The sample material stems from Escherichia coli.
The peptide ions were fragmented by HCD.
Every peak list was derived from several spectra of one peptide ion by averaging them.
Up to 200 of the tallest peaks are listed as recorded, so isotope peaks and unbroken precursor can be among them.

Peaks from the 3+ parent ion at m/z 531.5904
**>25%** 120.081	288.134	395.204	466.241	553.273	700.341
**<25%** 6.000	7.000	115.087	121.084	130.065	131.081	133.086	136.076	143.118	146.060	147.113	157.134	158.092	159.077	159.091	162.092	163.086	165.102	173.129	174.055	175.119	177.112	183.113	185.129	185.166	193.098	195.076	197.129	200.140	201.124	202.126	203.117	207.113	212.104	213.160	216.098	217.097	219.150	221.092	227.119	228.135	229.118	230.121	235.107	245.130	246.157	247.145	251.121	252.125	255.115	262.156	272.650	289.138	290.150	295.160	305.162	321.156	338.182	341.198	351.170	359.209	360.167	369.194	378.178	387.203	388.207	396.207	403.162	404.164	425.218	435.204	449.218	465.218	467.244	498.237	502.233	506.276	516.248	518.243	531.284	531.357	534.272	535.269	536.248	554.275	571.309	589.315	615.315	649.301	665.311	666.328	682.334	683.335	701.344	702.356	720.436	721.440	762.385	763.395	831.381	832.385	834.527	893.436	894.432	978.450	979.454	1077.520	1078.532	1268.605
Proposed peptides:
1) LDPW[Trp->Kynurenin]VFMFSAGYR (confident, 99%)
Mods: oxidation to kynurenine on W4 | Matched intensity: 80% | Protein match: Outer membrane protein W (ompW, P0A915) | Residues: 199-211 | Organism: Escherichia coli | Stretches of unproven order: L1-D2, P3-W4
Ions assigned: imm(F) (120.081); imm(F) 13C (121.084); internal SA-CO (131.081); imm(Y) (136.076); y1-NH3 (158.092); internal SA (159.077); imm(W) (159.091); y1 (175.119); internal GY-CO (193.098); a2 (201.124); a2 13C (202.126); internal FS-CO (207.113); internal SAG (216.098); internal FS-H2O (217.097); internal VF-CO (219.150); internal GY (221.092); b2 (229.118); b2 13C (230.121); internal FS (235.107); internal VF (247.145); internal W[Trp->Kynurenin]V-CO (262.156); internal PW[Trp->Kynurenin] (288.134); internal PW[Trp->Kynurenin] 13C (289.138); internal W[Trp->Kynurenin]V (290.150); y2-NH3 (321.156); y2 (338.182); y3-NH3 (378.178); internal PW[Trp->Kynurenin]V (387.203); internal PW[Trp->Kynurenin]V 13C (388.207); y3 (395.204); y3 13C (396.207); internal DPW[Trp->Kynurenin] (403.162); internal DPW[Trp->Kynurenin] 13C (404.164); y4-NH3 (449.218); y4 (466.241); y4 13C (467.244); b4-H2O (498.237); internal DPW[Trp->Kynurenin]V (502.233); b4 (516.248); internal PW[Trp->Kynurenin]VF (534.272); internal PW[Trp->Kynurenin]VF 13C (535.269); y5-NH3 (536.248); y5 (553.273); y5 13C (554.275); b5 (615.315); internal PW[Trp->Kynurenin]VFM (665.311); y6-H2O (682.334); y6-H2O 13C (683.335); y6 (700.341); y6 13C (701.344); y6 13C2 (702.356); b6 (762.385); b6 13C (763.395); y7 (831.381); y7 13C (832.385); y8 (978.450); y8 13C (979.454); y9 (1077.520); y9 13C (1078.532)